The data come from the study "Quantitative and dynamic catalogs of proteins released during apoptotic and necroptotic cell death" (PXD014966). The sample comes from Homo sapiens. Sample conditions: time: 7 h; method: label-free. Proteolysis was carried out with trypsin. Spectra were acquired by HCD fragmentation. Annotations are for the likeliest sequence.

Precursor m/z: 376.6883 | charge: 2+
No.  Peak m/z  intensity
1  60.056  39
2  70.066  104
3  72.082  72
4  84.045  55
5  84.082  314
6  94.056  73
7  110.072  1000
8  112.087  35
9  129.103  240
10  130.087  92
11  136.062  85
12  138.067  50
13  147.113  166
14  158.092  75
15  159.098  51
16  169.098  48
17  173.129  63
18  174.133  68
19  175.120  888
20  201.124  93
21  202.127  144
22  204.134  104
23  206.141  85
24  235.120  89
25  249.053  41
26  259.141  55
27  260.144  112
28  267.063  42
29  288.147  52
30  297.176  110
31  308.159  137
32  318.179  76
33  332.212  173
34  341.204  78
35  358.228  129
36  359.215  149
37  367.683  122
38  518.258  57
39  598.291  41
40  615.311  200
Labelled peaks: y1 (147.113); y2 (204.134); y3 (318.179); y5 (518.258); y6 (615.311); y6++ (308.159); b2 (235.120); y1-H2O (129.103); y1-NH3 (130.087); b3-H2O (288.147); prec-H2O++ (367.683); imm. P (70.066); imm. E-H2O (84.045); imm. K-NH3 (84.082); imm. H (110.072)
Candidate: HPAENGK (0.99)
Theoretical neutral mass: 751.3613 Da
Mass error: +1.0 ppm
Intensity explained: 50%
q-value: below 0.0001
Protein match: Beta-2-microglobulin (B2M, P61769)
Precursor neutral mass: 751.362 Da
Order taken from the database: A3-E4